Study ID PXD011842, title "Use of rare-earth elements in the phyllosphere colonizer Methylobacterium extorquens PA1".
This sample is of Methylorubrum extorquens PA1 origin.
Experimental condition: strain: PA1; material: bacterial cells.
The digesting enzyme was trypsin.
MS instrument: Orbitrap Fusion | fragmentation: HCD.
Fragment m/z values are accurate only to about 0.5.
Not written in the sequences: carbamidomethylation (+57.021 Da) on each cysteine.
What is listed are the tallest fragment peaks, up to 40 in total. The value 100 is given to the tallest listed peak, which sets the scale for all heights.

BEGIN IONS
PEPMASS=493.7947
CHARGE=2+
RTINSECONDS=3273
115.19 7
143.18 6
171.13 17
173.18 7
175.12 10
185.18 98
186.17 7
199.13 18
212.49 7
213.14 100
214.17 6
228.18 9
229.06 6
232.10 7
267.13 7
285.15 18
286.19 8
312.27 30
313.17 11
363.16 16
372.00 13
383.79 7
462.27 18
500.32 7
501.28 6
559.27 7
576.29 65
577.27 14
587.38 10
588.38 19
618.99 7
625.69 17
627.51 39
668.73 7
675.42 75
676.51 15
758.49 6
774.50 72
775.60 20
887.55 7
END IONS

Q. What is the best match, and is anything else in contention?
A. VLVVNVMGR
How sure: near certain
Runners-up: nothing close

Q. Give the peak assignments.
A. y1 at 175.12; y2 at 232.10; y3 at 363.16; y4 at 462.27; y5 at 576.29; y6 at 675.42; y7 at 774.50; y8 at 887.55; b2 at 213.14; b3 at 312.27; y5-NH3 at 559.27; a2 at 185.18; y5 13C at 577.27; y6 13C at 676.51; y7 13C at 775.60

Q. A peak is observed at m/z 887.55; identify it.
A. The signal at m/z 887.55 corresponds to y8, namely the last 8 residues (LVVNVMGR), charge 1+.

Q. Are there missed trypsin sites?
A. No.

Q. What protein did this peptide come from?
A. TIGR00282 family metallophosphoesterase (KEC54_13265, A0AAX3WLG8), residues 111 to 119 (other genes whose proteins hold it: 2).

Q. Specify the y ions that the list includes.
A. y1, y2, y3, y4, y5, y6, y7 and y8.